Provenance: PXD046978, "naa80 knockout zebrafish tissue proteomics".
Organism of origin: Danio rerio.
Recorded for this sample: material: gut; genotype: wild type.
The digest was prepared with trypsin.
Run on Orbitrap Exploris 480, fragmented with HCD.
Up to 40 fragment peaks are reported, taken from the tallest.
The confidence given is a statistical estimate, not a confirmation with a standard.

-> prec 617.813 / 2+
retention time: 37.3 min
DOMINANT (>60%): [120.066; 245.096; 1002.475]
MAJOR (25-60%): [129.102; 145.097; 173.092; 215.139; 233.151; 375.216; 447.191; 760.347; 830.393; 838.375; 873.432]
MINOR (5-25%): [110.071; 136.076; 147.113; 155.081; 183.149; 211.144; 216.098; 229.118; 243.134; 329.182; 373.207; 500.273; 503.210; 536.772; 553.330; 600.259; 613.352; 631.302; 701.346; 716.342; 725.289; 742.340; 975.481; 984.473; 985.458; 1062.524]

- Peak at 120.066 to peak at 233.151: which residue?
  The match is leucine or isoleucine (L/I): gap 113.085, residue mass 113.084.

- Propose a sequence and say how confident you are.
  ATNSEKEIELT
Match confidence: 0.99

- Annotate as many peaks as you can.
  120.066 is y1, 145.097 is a2, 155.081 is b2-H2O, 173.092 is b2, 215.139 is y2-H2O, 216.098 is int TN, 233.151 is y2, 243.134 is int EI, 500.273 is int EKEI, 503.210 is b5, 631.302 is b6, 742.340 is b7-H2O, 760.347 is b7, 873.432 is b8, 984.473 is b9-H2O, 1002.475 is b9, 1062.524 is y9

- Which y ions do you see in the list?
  y1, y2 and y9.

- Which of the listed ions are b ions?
  b2, b5, b6, b7, b8 and b9.

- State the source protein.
  Vitellogenin 6 precursor (vtg6, A0A8M1NG90), residues 1308 to 1318 (other genes whose proteins hold it: 5).

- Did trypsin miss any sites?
  Cleavage was missed after K6, for a total of 1.